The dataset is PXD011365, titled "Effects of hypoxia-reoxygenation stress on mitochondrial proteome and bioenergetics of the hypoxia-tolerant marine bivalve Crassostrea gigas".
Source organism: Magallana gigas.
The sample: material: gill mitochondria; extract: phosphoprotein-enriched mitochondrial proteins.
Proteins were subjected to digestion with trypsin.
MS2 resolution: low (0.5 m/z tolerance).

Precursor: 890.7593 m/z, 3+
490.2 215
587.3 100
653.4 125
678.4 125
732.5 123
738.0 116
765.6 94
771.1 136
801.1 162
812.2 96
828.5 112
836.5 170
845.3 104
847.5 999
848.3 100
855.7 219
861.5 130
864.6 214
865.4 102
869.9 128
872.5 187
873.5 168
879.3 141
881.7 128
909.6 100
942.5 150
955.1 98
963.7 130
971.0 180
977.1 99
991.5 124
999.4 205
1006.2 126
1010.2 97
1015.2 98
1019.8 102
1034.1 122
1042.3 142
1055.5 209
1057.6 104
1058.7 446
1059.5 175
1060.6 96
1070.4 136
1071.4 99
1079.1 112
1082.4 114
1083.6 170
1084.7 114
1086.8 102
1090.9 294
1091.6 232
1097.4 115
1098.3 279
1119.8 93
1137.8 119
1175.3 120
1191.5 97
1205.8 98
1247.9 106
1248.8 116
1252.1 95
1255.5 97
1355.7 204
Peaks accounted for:
490.2,y3 +WER
653.4,y4 +Y
999.4,y7 +DC[+57.0215]A
1070.4,y8 +A
1255.5,y11 +GGA
942.5,b8
1055.5,b9 +L
765.6,b15++
801.1,b16++ +A
836.5,b17++ +A
1090.9,b21++
1248.8,b23++ +WE
1071.4,y8 isotope
Potential peptides:
- VIEINPYLLGTMAGGAADC[+57.0215]AYWER (prob. 90%)
Modified residues: carbamidomethylation on C19
Elemental formula: C119H180N30O36S2
Calculated mass: 2669.2618 Da
Share of listed intensity explained: 21%
Backbone bonds with an ion: 9 of 23
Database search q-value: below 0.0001
Precursor neutral mass: 2669.256 Da